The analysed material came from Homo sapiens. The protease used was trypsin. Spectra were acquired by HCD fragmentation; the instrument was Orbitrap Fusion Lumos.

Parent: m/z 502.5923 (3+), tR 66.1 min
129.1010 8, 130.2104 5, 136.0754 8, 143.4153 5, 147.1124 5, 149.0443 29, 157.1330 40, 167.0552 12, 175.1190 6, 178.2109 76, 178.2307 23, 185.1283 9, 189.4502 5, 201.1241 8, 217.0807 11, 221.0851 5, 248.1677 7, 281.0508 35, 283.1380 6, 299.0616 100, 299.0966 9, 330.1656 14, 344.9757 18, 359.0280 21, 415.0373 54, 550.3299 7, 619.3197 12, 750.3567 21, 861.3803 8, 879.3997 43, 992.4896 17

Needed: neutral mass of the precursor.
With 1.00728 as the proton mass, (m/z − 1.00728) × 3 = 1504.755 Da.

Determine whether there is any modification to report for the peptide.
Yes, this peptide carries a diglycine remnant of ubiquitin on K11.

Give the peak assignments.
175.1190: y1 +R, 619.3197: y4 +DSK(gg), 750.3567: y5 +M, 879.3997: y6 +E, 992.4896: y7 +I, 185.1283: b2 +AI, 157.1330: a2, 330.1656: ITD internal

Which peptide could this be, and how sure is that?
{"AITDIIEMDSK(gg)R": 0.99}

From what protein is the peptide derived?
Rab5 GDP/GTP exchange factor (RABGEF1, Q9UJ41), residues 271 to 282.